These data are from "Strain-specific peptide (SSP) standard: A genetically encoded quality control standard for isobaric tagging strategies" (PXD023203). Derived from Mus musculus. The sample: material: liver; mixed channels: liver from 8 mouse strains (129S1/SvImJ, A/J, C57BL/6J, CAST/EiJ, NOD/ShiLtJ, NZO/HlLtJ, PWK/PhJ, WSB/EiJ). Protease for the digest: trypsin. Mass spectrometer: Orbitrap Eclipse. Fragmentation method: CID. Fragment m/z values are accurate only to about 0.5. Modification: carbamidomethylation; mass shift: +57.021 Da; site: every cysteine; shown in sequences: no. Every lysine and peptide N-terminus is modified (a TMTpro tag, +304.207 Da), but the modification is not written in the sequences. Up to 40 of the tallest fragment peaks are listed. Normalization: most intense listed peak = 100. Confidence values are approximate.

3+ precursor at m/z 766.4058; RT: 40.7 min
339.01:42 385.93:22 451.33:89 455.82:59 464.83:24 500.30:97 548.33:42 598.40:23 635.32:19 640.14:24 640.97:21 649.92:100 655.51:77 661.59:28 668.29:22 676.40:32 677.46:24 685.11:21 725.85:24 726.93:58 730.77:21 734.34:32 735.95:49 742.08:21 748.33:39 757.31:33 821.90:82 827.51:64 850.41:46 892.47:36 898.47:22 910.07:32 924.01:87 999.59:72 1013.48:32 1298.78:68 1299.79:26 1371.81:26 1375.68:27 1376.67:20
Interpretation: THQVSAAPTSS[Formyl]AGDGFK
Reliability: favoured
Could also be: THQVSAAPTS[Formyl]SAGDGFK (outside chance); THQVSAAPT[Formyl]SSAGDGFK (outside chance)
The site of the modification is ambiguous.
Organism: Mus musculus
Ion assignments (first sequence):
451.33  y1
598.40  y2
655.51  y3
827.51  y5
898.47  y6
1013.48  y7
1298.78  y10
649.92  y10++
464.83  b6++
999.59  b7
500.30  b7++
735.95  b12++
821.90  b14++
850.41  b15++
924.01  b16++
726.93  b12-H2O++
1371.81  a11
385.93  b4++ or y4++
1299.79  y10 13C